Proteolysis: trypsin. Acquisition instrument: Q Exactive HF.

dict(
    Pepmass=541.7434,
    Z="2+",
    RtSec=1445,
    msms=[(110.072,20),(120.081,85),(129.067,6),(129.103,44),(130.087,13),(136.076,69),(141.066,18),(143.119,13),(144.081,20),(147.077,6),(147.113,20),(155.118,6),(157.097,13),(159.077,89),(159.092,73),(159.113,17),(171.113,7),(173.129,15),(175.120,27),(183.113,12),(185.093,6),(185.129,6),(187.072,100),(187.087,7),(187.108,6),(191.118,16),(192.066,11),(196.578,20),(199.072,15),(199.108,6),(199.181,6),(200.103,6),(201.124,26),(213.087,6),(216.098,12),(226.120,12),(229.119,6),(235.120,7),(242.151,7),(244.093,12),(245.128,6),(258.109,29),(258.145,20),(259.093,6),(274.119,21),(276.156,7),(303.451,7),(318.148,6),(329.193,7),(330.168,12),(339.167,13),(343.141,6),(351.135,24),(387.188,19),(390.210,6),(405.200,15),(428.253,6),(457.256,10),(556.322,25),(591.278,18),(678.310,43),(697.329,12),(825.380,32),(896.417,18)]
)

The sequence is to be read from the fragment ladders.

Precursor at m/z 541.7434 and 2+, hence neutral mass 1081.472 Da.

Starting from water plus a proton (19.018), the y series reads from the C-terminus:
y1 147.113: +128.095 = K
y2 276.156: +129.043 = E
y3 405.200: +129.044 = E
y4 591.278: +186.078 = W
y5 678.310: +87.032 = S
y6 825.380: +147.070 = F
y7 896.417: +71.037 = A
Last y -> MH+ (whole peptide): 186.06 = a gap that may be W, or A + D, or E + G (this step gives no order)

b ladder, read from the N-terminal end, beginning with a proton (1.007):
b 187.072: +186.065 = a gap that may be W, or A + D, or E + G (this step gives no order)
b 258.109: +71.037 = A

Putting the steps together: <gap 186.065>AFSWEEK. This is not a full sequence.

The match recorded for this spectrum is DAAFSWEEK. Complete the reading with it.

186.065 Da is DA, whose residues add up to 186.064.
Peptide mass: 1081.472 Da (calculated).

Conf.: secure, 99%
Explained peaks:
- y1, 147.113
- y2, 276.156
- y3, 405.200
- y4, 591.278
- y5, 678.310
- y6, 825.380
- y7, 896.417
- b2, 187.072
- b3, 258.109
- y1-18, 129.103
- y1-17, 130.087
- y2-18, 258.145
- y3-18, 387.188
- a2, 159.077
- internal EE, 259.093
- internal SW, 274.119
- F immonium, 120.081
- W immonium, 159.092